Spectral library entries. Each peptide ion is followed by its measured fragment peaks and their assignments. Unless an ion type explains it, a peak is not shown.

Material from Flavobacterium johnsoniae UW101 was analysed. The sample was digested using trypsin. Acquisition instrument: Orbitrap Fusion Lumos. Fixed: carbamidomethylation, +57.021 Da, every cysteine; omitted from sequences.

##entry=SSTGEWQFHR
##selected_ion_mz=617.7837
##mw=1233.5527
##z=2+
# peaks
147.076: 0.212 <a2>
157.061: 0.055 <b2-H2O>
159.076: 0.098 <TG internal>
159.092: 0.125 <imm. W>
175.071: 0.187 <b2>
175.119: 0.448 <y1>
187.072: 0.061 <GE internal>
258.108: 0.160 <b3-H2O>
270.108: 0.104 <TGE-H2O internal>
288.119: 0.111 <TGE internal>
295.152: 0.044 <y2-NH3>
312.178: 0.351 <y2>
315.130: 0.071 <b4-H2O>
315.146: 0.043 <WQ internal>
375.151: 0.032 <STGE internal>
378.683: 0.035 <y5-NH3^2>
387.196: 0.112 <y5^2>
434.188: 0.025 <a5>
442.220: 0.038 <y3-NH3>
442.713: 0.046 <y6-H2O^2>
444.172: 0.033 <b5-H2O>
451.717: 0.026 <y6^2>
459.247: 0.404 <y3>
462.184: 0.031 <b5>
474.198: 0.025 <TGEW internal>
480.228: 0.163 <y7^2>
521.747: 0.127 <y8-H2O^2>
530.752: 0.237 <y8^2>
565.263: 0.025 <y9-H2O^2>
569.294: 0.041 <y4-H2O>
570.279: 0.073 <y4-NH3>
574.268: 0.087 <y9^2>
587.305: 0.563 <y4>
608.779: 0.049 <precursor-H2O^2>
756.357: 0.070 <y5-NH3>
773.384: 0.987 <y5>
884.416: 0.040 <y6-H2O>
902.426: 0.331 <y6>
941.433: 0.039 <y7-H2O>
942.426: 0.097 <y7-NH3>
959.448: 1.000 <y7>
1043.472: 0.026 <y8-NH3>
1060.493: 0.399 <y8>
1147.529: 0.032 <y9>
Estimated confidence: 99%